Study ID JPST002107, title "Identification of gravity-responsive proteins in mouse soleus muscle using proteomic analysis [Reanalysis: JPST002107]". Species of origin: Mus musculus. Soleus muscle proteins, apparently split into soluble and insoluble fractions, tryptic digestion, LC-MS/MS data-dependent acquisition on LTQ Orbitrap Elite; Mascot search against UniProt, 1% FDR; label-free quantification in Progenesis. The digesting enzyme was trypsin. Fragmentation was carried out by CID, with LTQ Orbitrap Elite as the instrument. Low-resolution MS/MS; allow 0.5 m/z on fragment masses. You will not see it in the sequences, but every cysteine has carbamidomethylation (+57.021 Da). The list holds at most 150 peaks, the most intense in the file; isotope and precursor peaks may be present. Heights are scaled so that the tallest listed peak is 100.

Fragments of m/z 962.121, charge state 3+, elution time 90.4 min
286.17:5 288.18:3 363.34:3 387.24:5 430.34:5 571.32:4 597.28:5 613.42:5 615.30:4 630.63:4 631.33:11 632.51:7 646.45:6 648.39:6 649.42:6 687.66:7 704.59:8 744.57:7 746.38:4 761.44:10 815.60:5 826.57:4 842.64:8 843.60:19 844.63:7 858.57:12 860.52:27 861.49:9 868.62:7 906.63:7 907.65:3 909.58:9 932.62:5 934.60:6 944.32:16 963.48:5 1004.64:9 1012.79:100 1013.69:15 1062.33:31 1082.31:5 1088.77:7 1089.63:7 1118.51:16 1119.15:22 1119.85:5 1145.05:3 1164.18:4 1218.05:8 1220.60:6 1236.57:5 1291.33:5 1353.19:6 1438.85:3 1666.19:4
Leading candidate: SSEMN[+0.9840]VLVPQDDDYREFPIPEQFK (unlikely)
Neutral mass: 2883.341 Da
Labelled peaks: y16^2 at 1012.79, y17^2 at 1062.33, b8-18 at 843.60, y18^2 at 1118.51, y7 at 858.57, b6-18 or y5-17 at 631.33, y6 at 761.44, y13^2 at 842.64, b8-18 iso1 at 844.63, b6 at 649.42, y5 at 648.39, b3-18 at 286.17, y21^2 at 1291.33